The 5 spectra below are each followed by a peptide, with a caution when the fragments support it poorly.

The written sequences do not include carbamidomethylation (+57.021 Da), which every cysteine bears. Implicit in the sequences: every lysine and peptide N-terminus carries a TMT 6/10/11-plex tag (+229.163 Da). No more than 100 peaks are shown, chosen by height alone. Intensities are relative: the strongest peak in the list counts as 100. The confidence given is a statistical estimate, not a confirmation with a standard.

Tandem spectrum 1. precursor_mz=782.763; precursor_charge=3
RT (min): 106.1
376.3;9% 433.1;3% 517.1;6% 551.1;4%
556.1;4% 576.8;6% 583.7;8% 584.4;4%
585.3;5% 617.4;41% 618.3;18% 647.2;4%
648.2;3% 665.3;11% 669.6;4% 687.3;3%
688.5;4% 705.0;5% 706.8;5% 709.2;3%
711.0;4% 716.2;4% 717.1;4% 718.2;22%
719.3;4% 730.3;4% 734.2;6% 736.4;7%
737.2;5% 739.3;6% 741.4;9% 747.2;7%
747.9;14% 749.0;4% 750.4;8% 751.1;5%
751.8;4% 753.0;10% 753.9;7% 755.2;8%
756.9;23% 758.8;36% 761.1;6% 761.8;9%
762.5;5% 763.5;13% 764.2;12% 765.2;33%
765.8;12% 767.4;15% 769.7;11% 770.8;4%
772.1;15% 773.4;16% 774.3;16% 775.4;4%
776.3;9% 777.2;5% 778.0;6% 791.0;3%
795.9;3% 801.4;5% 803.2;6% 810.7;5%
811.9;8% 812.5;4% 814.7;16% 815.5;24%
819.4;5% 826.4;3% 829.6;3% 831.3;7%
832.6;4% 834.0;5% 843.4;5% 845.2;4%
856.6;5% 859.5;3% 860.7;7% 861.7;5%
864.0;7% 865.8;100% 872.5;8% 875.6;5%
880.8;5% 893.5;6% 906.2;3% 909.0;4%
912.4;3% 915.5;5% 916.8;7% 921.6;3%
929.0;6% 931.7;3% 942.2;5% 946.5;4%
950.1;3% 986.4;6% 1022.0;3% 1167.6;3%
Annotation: 376.3: y1, 617.4: y4, 718.2: y5, 583.7: b9^2, 665.3: b10^2, 758.8: b11^2, 865.8: b13^2, 618.3: y4 iso1, 719.3: y5 iso1
Proposed peptides:
1. ATAEPQPEIYWITPSGK [moderate]

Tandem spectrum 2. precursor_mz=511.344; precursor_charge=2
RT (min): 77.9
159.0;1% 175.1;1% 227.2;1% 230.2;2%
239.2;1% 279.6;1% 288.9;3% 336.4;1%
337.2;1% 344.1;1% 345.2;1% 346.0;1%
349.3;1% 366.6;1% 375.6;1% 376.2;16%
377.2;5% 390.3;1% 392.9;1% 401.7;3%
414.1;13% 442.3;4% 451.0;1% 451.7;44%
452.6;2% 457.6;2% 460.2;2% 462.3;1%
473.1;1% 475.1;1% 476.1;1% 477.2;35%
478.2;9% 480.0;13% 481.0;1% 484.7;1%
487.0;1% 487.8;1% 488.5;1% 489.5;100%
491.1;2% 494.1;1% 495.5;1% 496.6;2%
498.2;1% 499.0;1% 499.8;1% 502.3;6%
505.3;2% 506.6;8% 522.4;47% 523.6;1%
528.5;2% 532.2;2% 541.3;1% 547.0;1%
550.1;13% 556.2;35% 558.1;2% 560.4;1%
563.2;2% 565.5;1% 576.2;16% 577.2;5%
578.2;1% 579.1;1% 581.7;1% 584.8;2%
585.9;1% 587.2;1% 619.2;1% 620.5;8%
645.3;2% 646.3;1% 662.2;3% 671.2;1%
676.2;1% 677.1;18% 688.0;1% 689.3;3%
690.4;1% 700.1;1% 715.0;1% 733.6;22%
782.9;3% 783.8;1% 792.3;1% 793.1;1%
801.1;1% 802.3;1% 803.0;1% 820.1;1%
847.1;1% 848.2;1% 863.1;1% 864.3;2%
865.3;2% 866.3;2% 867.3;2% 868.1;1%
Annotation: none made
Proposed peptides: not identified

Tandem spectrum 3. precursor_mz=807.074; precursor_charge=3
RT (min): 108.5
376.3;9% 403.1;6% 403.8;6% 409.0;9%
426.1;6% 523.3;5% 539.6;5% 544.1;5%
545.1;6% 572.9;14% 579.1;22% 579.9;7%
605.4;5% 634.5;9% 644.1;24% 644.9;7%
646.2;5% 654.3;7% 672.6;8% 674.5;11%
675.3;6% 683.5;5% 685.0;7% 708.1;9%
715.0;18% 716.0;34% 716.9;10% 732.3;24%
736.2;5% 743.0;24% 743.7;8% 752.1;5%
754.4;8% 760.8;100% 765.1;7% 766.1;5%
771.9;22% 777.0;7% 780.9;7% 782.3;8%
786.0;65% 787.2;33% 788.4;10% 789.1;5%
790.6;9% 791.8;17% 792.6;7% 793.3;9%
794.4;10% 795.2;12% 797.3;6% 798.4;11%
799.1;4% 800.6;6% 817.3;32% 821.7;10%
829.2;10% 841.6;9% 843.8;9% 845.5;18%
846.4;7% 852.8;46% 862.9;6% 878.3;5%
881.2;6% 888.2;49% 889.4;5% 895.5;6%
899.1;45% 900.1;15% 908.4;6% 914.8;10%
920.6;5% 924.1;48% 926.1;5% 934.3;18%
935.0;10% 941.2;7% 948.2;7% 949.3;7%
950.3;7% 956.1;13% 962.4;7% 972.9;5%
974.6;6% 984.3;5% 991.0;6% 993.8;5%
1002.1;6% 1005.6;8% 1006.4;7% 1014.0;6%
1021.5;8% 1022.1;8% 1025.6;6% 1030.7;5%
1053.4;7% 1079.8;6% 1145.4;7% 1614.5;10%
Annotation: none made
Proposed peptides: unassigned

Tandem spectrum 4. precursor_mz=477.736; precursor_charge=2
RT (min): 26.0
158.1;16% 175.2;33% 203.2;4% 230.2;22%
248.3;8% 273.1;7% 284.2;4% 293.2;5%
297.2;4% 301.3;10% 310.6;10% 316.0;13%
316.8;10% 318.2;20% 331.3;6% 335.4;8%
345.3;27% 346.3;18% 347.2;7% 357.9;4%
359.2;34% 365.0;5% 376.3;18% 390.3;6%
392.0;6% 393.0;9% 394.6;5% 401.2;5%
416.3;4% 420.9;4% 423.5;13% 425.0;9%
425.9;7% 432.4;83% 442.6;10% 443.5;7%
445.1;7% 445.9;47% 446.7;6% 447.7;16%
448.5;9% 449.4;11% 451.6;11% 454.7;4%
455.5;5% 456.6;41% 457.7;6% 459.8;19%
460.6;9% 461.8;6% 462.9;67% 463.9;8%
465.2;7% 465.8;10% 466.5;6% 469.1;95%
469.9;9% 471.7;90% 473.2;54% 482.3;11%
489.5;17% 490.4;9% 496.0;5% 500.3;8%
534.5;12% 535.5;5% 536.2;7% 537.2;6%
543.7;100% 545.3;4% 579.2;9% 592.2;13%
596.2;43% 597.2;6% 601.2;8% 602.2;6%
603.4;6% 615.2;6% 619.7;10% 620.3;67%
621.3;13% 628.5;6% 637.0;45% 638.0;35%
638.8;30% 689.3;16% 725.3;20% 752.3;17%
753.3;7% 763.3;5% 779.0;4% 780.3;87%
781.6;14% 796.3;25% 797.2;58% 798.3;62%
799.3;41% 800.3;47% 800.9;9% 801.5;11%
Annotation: none made
Proposed peptides: unidentified

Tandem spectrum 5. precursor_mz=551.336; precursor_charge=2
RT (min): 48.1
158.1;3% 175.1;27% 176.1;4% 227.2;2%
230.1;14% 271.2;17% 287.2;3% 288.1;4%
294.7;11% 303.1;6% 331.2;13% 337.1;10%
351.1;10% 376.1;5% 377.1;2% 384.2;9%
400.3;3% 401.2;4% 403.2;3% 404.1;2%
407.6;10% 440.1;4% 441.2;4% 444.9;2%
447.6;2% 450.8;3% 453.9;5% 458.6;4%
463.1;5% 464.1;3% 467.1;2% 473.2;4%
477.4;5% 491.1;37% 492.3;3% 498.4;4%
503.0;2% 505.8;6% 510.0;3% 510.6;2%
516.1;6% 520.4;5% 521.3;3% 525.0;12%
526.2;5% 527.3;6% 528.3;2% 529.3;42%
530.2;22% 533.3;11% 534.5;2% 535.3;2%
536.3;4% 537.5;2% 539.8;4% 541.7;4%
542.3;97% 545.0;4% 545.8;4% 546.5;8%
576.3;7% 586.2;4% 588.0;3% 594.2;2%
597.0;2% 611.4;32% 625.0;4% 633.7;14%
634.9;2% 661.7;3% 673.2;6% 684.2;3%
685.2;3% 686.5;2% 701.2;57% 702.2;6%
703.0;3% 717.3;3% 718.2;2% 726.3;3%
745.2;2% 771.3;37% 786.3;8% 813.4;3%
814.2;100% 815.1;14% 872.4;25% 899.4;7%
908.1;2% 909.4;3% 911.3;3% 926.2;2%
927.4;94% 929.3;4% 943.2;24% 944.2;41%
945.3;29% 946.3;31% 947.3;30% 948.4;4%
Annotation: 175.1: y1, 288.1: y2, 401.2: y3, 611.4: y5, 771.3: y6, 331.2: b1, 491.1: b2, 701.2: b4, 814.2: b5, 927.4: b6, 271.2: y2-NH3, 384.2: y3-NH3, 473.2: b2-H2O, 909.4: b6-H2O, 303.1: a1, 463.1: a2, 542.3: parent-H2O^2, 492.3: b2 iso1, 702.2: b4 iso1, 815.1: b5 iso1
Proposed peptides:
1. TCPLLLR [moderate]

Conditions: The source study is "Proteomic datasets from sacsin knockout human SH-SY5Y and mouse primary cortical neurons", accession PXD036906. The analysed material came from Mus musculus. The study asks how loss of sacsin, the protein mutated in the inherited cerebellar ataxia ARSACS, causes cellular deficits. Sacsin knockout and wild type human SH-SY5Y cells and mouse primary cortical neurons were profiled by proteome, phosphoproteome, kinome and surfaceome analyses. The single run here is a TMT-multiplexed primary neuron proteome search result that combines both genotypes. Cleaved with trypsin. Fragmentation | CID. Expect fragment mass errors of up to 0.5 m/z.